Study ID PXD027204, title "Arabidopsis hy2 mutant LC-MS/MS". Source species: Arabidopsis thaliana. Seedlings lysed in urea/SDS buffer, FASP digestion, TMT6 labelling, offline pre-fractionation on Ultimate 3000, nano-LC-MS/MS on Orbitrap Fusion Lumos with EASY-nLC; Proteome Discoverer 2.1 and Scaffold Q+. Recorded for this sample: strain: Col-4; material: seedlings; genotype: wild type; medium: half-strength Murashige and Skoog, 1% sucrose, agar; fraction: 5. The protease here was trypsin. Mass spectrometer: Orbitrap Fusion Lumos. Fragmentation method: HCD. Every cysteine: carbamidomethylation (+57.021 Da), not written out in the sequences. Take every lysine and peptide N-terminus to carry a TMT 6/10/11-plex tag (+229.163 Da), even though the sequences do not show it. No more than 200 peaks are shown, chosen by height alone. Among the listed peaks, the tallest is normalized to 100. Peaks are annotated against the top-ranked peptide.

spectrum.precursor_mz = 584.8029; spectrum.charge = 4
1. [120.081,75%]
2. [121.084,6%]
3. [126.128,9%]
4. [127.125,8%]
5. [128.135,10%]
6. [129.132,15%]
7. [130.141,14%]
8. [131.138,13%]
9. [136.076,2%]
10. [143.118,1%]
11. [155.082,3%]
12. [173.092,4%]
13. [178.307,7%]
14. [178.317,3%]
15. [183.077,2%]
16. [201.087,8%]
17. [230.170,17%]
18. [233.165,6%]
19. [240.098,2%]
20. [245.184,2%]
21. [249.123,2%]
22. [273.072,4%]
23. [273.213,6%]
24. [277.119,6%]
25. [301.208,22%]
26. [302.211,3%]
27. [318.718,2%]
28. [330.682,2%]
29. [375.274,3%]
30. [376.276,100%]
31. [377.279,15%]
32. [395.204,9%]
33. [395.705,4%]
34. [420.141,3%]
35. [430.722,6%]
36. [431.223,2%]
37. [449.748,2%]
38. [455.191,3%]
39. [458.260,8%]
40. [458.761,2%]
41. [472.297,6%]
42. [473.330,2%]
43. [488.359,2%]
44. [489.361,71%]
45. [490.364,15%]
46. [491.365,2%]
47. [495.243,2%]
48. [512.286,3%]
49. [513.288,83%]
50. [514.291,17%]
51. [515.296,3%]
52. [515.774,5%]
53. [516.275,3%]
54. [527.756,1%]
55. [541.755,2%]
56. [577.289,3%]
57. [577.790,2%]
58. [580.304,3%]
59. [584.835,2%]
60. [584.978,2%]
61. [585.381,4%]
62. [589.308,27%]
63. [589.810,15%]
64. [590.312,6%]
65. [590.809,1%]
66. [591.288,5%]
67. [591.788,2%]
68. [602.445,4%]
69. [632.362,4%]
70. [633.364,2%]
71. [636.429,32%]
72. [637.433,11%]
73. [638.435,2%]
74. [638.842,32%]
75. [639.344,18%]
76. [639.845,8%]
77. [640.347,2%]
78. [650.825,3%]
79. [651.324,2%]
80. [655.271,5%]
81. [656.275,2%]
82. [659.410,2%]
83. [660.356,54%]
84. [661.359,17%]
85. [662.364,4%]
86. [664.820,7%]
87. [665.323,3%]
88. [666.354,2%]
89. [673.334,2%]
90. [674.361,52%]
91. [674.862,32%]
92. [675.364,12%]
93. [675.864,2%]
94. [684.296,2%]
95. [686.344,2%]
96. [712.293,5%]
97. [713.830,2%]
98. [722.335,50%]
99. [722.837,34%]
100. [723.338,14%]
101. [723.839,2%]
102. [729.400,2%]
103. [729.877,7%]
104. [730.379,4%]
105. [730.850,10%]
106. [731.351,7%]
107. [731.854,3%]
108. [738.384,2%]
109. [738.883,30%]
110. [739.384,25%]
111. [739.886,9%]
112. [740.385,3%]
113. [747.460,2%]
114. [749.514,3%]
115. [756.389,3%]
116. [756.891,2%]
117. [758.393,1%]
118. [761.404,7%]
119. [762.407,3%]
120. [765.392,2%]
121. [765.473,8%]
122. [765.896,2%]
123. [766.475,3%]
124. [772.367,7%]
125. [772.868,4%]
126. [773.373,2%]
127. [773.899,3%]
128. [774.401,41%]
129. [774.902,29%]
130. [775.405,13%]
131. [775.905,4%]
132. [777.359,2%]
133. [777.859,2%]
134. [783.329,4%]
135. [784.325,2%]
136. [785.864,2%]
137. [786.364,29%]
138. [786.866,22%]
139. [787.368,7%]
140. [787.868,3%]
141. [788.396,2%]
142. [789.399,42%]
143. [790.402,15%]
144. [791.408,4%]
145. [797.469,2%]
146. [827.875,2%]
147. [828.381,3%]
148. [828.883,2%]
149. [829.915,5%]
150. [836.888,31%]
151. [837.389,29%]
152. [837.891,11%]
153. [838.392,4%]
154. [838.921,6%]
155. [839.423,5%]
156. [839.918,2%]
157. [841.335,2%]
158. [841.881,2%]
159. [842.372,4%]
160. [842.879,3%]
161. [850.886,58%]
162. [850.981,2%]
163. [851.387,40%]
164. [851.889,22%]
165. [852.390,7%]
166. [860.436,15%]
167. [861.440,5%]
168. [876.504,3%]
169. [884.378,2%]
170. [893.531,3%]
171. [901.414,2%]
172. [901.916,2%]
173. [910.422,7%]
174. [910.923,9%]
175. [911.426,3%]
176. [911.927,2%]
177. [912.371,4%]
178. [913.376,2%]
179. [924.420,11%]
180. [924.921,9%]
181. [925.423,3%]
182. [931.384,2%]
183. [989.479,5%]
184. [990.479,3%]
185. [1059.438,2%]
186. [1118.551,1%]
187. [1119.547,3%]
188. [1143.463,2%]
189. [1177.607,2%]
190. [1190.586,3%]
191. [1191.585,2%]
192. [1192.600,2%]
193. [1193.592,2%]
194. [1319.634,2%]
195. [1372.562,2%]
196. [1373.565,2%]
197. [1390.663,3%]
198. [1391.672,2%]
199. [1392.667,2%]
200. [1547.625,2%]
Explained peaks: y1 +K (376.276), y2 +I (489.361), y2++ (245.184), y3 +F (636.429), y3++ (318.718), y4 +E (765.473), y5 +Q (893.531), y6++ +D(na) (515.774), y7 +F (1177.607), y7++ (589.308), y8++ +V (638.842), y9++ +A (674.361), y10++ +E (738.883), y11++ +A (774.401), y12++ +E (838.921), b1 +A (301.208), b3 +PD (513.288), b4 +F (660.356), b5 +E (789.399), b6 +A (860.436), b7 +E (989.479), y4-H2O (747.460), y5-NH3 (876.504), y10-H2O++ (729.877), y11-H2O++ (765.392), y12-H2O++ (829.915), a1 (273.213), a4 (632.362), a5 (761.404), precursor-H2O++++ (580.304), int EA-CO (173.092), int EA-H2O (183.077), int EA (201.087), int FE-CO (249.123), int FE (277.119), int AVFD(na) (455.191), imm. F (120.081), tag ion (230.170), tag reporter (126.128), tag reporter (127.125), tag reporter (128.135), tag reporter (129.132), tag reporter (130.141), tag reporter (131.138), imm. F iso1 (121.084), b1 iso1 (302.211), y1 iso1 (377.279), y2 iso1 (490.364), y2 iso2 (491.365), b3 iso1 (514.291), b3 iso2 (515.296), y6++ iso1 (516.275), y7++ iso1 (589.810), y7++ iso2 (590.312), y7++ iso3 (590.809), a4 iso1 (633.364), y3 iso1 (637.433), y3 iso2 (638.435), y8++ iso1 (639.344), y8++ iso2 (639.845), y8++ iso3 (640.347), b4 iso1 (661.359), b4 iso2 (662.364), y9++ iso1 (674.862), y9++ iso2 (675.364), y9++ iso3 (675.864), y10-H2O++ iso1 (730.379), y10++ iso1 (739.384), y10++ iso2 (739.886), y10++ iso3 (740.385), a5 iso1 (762.407), y11-H2O++ iso1 (765.896), y4 iso1 (766.475), y11++ iso1 (774.902), y11++ iso2 (775.405), y11++ iso3 (775.905), b5 iso1 (790.402), b5 iso2 (791.408), y12++ iso1 (839.423), y12++ iso2 (839.918), b6 iso1 (861.440), b7 iso1 (990.479)
Putative peptide: APDFEAEAVFDQEFIK with a sodium ion in place of a proton (+21.982 Da); the site is not settled
Est. probability: 0.90
Lower-ranked matches: none
Observed mass: 2335.182 Da